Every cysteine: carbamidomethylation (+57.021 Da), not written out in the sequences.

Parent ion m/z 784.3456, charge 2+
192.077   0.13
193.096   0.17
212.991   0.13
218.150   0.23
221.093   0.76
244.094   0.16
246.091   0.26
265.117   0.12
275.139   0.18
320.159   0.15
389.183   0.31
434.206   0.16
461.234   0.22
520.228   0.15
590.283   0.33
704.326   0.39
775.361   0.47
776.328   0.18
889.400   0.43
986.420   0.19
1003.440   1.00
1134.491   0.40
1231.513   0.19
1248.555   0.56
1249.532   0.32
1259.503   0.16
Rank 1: YGVNMNNANENEAK
Confidence: firm, 99%
Could also be: -
Theoretical neutral mass: 1566.6733 Da
Precursor mass error: +2.2 ppm
Share of listed intensity explained: 71%
Bond coverage: 10 of 13
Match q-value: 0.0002
Annotation: a2 = 193.096, y2 = 218.150, b2 = 221.093, int. NE = 244.094, int. NM = 246.091, b3 = 320.159, b4 = 434.206, y4 = 461.234, y5 = 590.283, y6 = 704.326, y7 = 775.361, y8 = 889.400, y9-NH3 = 986.420, y9 = 1003.440, y10 = 1134.491, y11-NH3 = 1231.513

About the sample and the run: Protease: trypsin. Fragmentation by HCD.